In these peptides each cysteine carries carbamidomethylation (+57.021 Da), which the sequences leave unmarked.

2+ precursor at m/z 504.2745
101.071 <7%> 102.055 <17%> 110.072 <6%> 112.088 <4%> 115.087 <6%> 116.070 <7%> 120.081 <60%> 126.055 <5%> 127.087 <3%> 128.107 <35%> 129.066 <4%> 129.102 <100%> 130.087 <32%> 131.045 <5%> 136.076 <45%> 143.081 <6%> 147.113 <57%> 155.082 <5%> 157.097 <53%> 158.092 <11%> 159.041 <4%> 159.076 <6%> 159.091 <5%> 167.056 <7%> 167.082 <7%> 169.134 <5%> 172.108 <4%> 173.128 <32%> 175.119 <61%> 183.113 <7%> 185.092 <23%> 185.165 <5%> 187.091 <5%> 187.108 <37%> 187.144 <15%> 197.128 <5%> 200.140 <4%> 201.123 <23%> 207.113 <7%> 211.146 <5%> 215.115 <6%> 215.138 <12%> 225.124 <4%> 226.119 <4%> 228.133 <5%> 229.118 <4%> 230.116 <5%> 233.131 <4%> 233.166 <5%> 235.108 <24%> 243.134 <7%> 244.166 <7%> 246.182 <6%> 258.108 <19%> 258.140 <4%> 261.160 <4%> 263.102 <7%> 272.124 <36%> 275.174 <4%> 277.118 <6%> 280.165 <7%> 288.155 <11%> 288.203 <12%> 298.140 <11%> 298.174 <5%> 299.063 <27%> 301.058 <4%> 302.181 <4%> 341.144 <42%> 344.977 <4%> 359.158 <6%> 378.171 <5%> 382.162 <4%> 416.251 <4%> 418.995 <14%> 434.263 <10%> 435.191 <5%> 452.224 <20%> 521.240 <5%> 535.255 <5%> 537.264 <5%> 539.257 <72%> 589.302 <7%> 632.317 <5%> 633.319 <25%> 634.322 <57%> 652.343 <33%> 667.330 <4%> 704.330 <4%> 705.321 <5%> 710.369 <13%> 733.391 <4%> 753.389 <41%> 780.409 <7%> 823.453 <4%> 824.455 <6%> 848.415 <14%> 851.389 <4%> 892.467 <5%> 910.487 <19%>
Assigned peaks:
147.113	y1
246.182	y2
667.330	y5
780.409	y6
129.066	b2
228.133	b3
633.319	b6
129.102	y1-H2O
130.087	y1-NH3
101.071	a2
200.140	a3
102.055	imm E
136.076	imm Y
Candidate sequences:
1. AGVLEYEVK (0.90)
Modified residues: none; Molecular formula: C46H74N10O15; Precursor mass error: +0.9 ppm; Explained intensity: 22%; Bond coverage: 6 of 8; Protein match: ABC transporter domain-containing protein (PTTT1_LOCUS4384, A0A8J9TDT9); Location: 366-374; Species: Phaeodactylum tricornutum

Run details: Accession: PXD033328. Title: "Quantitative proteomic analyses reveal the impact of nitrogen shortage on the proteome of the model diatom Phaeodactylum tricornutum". The analysed material came from Phaeodactylum tricornutum. The peptides result from digestion with trypsin. Precursors were fragmented using HCD; instrument: Q Exactive HF.